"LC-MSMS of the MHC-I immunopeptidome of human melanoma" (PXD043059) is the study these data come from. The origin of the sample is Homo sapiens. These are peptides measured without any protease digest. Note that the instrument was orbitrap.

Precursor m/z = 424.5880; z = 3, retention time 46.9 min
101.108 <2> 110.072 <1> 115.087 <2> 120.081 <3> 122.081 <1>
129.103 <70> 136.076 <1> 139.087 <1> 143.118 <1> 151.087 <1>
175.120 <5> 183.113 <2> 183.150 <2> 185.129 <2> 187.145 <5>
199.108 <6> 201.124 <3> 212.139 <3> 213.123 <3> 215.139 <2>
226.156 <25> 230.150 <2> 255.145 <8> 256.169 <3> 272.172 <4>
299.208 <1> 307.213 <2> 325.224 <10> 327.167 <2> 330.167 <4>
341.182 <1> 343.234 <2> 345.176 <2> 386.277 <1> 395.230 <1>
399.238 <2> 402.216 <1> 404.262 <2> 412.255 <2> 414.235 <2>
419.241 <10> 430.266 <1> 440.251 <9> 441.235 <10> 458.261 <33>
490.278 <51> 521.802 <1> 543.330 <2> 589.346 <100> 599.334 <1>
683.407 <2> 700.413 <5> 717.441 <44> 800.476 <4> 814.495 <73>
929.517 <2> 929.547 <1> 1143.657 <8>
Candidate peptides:
* KTIDPKVAFPR - confident
Chemical formula: C59H98N16O15 | Precursor mass error: +1.9 ppm | Share of listed intensity explained: 79% | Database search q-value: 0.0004 | Stretches of unproven order: none
What each peak is:
175.120 y1+
272.172 y2+
419.241 y3+
490.278 y4+
589.346 y5+
717.441 y6+
814.495 y7+
929.517 y8+
521.802 y9++
1143.657 y10+
230.150 b2+
343.234 b3+
458.261 b4+
683.407 b6+
255.145 y2-NH3+
402.216 y3-NH3+
700.413 y6-NH3+
399.238 y7-NH3++
212.139 b2-H2O+
213.123 b2-NH3+
325.224 b3-H2O+
440.251 b4-H2O+
441.235 b4-NH3+
101.108 a1+
430.266 a4+
187.145 int. TI-CO
215.139 int. TI
226.156 int. PK
299.208 int. KVA
330.167 int. TID
341.182 int. DPK
543.330 int. PKVAF
120.081 immonium F